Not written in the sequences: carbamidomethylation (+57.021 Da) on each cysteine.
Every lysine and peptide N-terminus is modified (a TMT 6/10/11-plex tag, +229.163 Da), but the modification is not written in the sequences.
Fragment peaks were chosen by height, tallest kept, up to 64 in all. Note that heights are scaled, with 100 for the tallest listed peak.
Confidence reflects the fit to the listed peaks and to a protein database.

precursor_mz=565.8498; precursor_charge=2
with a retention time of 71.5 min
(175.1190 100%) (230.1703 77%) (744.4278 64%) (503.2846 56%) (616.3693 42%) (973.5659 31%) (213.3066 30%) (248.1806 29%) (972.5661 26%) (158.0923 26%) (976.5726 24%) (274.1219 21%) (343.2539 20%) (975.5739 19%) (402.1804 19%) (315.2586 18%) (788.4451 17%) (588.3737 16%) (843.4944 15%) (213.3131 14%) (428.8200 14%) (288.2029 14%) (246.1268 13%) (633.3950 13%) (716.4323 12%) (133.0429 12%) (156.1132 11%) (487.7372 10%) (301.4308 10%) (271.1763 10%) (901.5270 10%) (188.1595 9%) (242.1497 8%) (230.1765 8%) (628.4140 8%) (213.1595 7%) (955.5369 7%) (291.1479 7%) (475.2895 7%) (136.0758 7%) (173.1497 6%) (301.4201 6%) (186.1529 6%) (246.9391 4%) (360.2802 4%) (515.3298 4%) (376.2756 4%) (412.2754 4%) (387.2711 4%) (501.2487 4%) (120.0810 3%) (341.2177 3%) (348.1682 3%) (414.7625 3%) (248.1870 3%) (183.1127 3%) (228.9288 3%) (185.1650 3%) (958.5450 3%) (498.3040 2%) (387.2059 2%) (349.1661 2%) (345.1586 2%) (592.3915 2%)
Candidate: LCLQVLR (confidence 0.99)
Formula: C47[13C]4H92N13[15N]O12S; Monoisotopic mass: 1129.6844 Da; Mass error: +0.5 ppm; Matched intensity: 64%
Explained peaks:
ion	m/z
imm C(cam)	133.0429
y1-NH3	158.0923
y1	175.1190
internal VL-CO	185.1650
internal VL	213.1595
cleaved tag	230.1703
internal LQ	242.1497
internal CL-CO	246.1268
y2-NH3	271.1763
internal CL	274.1219
y2	288.2029
a1	315.2586
internal LQV	341.2177
b1	343.2539
y3	387.2711
internal CLQ	402.1804
a2	475.2895
y4-NH3	498.3040
internal CLQV	501.2487
b2	503.2846
y4	515.3298
a3	588.3737
b3	616.3693
y5	628.4140
a4	716.4323
b4	744.4278
y6	788.4451
b5	843.4944

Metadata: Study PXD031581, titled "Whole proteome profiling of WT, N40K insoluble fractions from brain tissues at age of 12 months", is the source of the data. In terms of species, the sample is from Mus musculus. The sample: run type: fraction series; material: hippocampus; time: 12 months of age; extract: RIPA-insoluble fraction (8 M urea, 2% SDS); tmt mix: wild type and N40K transgenic; fraction: 29. Cleavage enzyme: trypsin. Run on Q Exactive HF, fragmented with HCD.